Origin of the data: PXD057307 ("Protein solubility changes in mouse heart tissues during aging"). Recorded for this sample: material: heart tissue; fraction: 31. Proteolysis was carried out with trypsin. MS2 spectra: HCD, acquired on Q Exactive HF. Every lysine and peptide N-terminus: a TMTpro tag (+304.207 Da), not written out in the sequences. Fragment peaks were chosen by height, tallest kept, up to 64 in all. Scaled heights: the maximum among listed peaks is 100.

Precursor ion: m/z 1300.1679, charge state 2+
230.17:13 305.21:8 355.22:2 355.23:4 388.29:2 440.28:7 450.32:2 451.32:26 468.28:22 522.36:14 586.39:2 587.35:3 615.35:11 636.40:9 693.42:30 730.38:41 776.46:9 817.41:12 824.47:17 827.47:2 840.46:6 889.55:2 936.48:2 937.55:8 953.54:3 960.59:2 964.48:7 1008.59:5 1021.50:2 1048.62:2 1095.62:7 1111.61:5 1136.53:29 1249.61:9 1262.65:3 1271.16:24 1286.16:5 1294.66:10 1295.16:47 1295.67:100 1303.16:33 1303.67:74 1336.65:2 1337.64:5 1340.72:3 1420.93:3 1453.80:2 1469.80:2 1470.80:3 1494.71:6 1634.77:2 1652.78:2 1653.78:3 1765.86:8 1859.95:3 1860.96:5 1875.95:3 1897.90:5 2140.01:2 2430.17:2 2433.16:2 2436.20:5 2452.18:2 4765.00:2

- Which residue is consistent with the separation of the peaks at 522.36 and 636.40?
  The gap amounts to 114.04; the matching residue is asparagine (N) at residue mass 114.04.

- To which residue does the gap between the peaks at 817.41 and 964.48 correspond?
  Subtraction gives 147.07, which matches the residue mass of phenylalanine (F) (147.07).

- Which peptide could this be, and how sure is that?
  YFDSFGDLPSASAIMGNAK (highly likely, 90%)

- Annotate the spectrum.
  305.21 intact tag
440.28 a1+
451.32 y1+
468.28 b1+
522.36 y2+
587.35 a2+
615.35 b2+
636.40 y3+
693.42 y4+
730.38 b3+
817.41 b4+
824.47 y5+
936.48 a5+
937.55 y6+
964.48 b5+
1008.59 y7+
1021.50 b6+
1095.62 y8+
1136.53 b7+
1249.61 b8+

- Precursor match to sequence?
  The mass error is -2.8 ppm, as the calculated m/z is 1300.1715.

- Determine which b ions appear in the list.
  b1, b2, b3, b4, b5, b6, b7 and b8.

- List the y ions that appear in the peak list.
  y1, y2, y3, y4, y5, y6, y7 and y8.